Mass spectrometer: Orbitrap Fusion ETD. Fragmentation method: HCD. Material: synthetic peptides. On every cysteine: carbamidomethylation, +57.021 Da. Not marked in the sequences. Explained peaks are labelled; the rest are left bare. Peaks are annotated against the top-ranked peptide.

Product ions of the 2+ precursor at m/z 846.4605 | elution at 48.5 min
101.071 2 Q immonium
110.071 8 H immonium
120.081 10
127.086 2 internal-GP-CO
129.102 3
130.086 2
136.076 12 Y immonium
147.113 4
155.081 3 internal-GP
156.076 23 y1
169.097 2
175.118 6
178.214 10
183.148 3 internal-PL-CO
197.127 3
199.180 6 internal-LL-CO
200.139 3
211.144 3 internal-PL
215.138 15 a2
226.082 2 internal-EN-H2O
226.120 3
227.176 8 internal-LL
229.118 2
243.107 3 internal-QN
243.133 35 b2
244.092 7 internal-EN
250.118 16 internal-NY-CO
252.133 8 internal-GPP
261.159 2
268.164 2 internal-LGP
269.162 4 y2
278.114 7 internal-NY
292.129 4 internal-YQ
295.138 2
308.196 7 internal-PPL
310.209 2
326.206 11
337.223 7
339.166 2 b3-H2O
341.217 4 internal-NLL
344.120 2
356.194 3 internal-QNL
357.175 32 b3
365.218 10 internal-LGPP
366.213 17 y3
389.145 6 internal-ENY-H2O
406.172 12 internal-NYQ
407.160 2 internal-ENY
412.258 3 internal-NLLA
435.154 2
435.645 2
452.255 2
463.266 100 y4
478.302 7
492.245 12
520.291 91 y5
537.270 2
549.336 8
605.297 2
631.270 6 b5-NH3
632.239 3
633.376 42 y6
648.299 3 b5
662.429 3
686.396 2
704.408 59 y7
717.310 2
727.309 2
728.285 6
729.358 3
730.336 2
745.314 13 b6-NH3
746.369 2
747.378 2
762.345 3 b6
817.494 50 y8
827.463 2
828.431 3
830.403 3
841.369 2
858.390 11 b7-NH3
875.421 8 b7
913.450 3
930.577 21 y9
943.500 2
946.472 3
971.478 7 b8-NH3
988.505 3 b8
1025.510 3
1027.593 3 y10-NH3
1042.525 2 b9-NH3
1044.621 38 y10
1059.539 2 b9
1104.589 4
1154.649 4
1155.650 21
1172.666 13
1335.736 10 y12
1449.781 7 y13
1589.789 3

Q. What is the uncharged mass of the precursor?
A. 1690.906 Da, where the mass equals 2 times (m/z − 1.00728).

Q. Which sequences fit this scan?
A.
- LENYQNLLALGPPLH (prob. 99%)